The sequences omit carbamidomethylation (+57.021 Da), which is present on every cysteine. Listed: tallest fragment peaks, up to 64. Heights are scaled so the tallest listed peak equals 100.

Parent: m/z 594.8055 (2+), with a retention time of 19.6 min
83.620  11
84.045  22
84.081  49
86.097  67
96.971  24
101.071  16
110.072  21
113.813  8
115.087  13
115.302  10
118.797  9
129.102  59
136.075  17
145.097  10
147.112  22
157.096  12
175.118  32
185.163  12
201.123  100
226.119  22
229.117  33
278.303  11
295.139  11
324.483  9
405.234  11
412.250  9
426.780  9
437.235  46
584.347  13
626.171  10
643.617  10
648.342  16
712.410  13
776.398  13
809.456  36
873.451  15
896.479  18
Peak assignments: y1 +R at 175.12; y5 at 648.34; y6 +Q at 776.40; y7 +P at 873.45; y7²⁺ at 437.24; b2 +DL at 229.12; y5-CH4SO at 584.35; y7-CH4SO at 809.46; y7-CH4SO²⁺ at 405.23; a2 at 201.12; imm Q-NH3 at 84.05; imm L/I at 86.10; imm Q at 101.07
Peptide matches: {"DLSPQQM[Oxidation]VVR": "99%"}
Molecular formula: C49H85N15O17S | Theoretical neutral mass: 1187.5969 Da | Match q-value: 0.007 | From protein: Histidine--tRNA ligase, mitochondrial (Hars2, Q99KK9) | Precursor neutral mass: 1187.596 Da | Stretches of unproven order: D1-L2, Q6-V9

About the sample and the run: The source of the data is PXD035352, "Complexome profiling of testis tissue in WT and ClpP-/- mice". The sample was prepared from Mus musculus. The sample: run type: fraction series; material: testis mitochondria; genotype: ClpP knockout; extract: digitonin-solubilised mitochondrial complexes, blue native gel slice. Protease: trypsin. Setup: Q Exactive, HCD.